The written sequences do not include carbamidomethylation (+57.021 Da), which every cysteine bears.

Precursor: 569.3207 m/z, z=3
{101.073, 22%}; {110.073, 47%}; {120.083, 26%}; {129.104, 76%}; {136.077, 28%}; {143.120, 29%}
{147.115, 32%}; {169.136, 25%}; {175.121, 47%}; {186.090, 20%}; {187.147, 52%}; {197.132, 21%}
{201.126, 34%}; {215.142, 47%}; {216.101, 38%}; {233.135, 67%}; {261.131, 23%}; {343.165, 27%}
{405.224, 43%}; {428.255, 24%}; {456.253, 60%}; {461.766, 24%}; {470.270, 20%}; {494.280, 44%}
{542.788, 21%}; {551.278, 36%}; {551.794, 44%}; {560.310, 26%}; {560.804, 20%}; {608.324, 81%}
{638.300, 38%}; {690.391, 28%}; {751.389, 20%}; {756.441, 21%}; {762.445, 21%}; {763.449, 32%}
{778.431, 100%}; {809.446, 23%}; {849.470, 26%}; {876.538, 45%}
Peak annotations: 175.121 y1 | 494.280 y4 | 608.324 y5 | 778.431 y7 | 849.470 y8 | 756.441 b7 | 456.253 b9-NH3++ | 101.073 Imm-Q | 136.077 Imm-Y
Call: KLSEIGQTAGLNGVYR
P(correct): 0.90
PTMs: none; Elemental formula: C74H124N22O24; Monoisotopic mass: 1704.9159 Da; Error: +14.3 ppm; Intensity explained: 29%; Cleavages seen: 6 of 15; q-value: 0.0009; Precursor neutral mass: 1704.940 Da

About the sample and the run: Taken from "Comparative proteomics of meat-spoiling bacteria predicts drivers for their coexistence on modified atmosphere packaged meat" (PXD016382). Enzyme used for proteolysis: trypsin. The instrument was Q Exactive HF-X, and the fragmentation method was HCD.